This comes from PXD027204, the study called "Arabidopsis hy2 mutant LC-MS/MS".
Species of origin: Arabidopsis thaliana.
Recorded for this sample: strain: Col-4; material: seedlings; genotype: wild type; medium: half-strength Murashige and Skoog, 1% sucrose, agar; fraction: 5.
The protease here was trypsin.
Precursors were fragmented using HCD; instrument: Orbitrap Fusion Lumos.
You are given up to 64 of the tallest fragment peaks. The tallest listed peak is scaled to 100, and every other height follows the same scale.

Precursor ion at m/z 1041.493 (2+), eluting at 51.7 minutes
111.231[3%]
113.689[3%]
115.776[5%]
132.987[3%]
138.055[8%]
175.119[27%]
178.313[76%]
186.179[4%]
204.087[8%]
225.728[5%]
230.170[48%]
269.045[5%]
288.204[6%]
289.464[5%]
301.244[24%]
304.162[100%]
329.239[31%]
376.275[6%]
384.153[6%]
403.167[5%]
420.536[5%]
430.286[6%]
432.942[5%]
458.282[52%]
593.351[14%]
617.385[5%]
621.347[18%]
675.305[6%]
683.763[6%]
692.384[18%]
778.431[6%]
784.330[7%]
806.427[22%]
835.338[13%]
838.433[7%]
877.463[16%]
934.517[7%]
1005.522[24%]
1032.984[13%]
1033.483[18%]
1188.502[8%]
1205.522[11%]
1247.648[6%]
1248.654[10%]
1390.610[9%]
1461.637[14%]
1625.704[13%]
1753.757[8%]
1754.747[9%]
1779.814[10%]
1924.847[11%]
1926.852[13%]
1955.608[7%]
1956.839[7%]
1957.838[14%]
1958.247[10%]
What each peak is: y1 +R at 175.12 | y2 +E at 304.16 | y6 at 675.31 | y7 +C(cam) at 835.34 | y10 +QLE at 1205.52 | y12 +NA at 1390.61 | y13 +A at 1461.64 | y15 +EY at 1753.76 | b1 +(tmt)-V at 329.24 | b2 +E at 458.28 | b3 +Y at 621.35 | b4 +A at 692.38 | b5 +N at 806.43 | b6 +A at 877.46 | b7 +Q at 1005.52 | b9 +LE at 1247.65 | y10-NH3 at 1188.50 | a1 at 301.24 | a2 at 430.29 | a3 at 593.35 | a5 at 778.43 | precursor-NH3^2 at 1032.98 | int(LEC(cam)) at 403.17 | intact tag at 230.17 | precursor-NH3^2 iso1 at 1033.48 | y15 iso1 at 1754.75
Top hit: (tmt)-VEYANAQLEC(cam)NAADER
Estimated confidence: 0.99
Modified residues: a TMT 6/10/11-plex tag on the N-terminus and carbamidomethylation on C10 | Theoretical neutral mass: 2080.9687 Da | Share of listed intensity explained: 65% | Bonds covered: 11 of 15 | Precursor neutral mass: 2080.971 Da | Order not fixed by the main ion series: L8-E9, N11-D14